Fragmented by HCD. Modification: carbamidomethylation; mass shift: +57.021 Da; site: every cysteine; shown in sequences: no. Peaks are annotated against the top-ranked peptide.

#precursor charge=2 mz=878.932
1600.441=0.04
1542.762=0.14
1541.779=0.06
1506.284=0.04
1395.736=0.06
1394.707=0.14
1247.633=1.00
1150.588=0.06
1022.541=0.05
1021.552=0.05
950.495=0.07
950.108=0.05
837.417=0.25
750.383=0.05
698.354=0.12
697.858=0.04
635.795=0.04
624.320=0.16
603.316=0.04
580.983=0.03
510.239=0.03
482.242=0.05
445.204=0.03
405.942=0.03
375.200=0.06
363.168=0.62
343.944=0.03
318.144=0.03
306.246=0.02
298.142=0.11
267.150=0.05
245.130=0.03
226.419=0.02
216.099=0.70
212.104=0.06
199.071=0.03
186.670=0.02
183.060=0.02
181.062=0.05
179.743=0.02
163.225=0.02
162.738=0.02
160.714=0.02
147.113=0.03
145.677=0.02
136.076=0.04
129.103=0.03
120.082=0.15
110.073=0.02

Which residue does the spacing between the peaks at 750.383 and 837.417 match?
gap=87.034; residue=serine (S); residue mass=87.032

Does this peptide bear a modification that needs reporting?
Modifications to report: none.

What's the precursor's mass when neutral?
The calculation (m/z − 1.00728) × 2 returns 1755.849 Da.

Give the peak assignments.
1247.633 = y11, 216.099 = b2, 363.168 = b3, 837.417 = y7, 624.320 = y11^2+, 120.082 = imm. F, 1394.707 = y12, 298.142 = PEA internal, 950.495 = y8, 1150.588 = y10, 1541.779 = y13, 375.200 = y3, 482.242 = a4, 750.383 = y6, 1021.552 = y9, 603.316 = y5, 697.858 = y12^2+, 510.239 = b4, 245.130 = FP internal, 199.071 = b2-NH3

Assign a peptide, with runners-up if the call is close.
{"SQFFPEAISFIDEAR": "99%"}

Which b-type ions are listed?
b2, b3 and b4.

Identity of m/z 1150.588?
m/z 1150.588 is y10: the last 10 residues (EAISFIDEAR), charge 1+.

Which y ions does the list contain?
y3, y5, y6, y7, y8, y9, y10, y11, y12 and y13.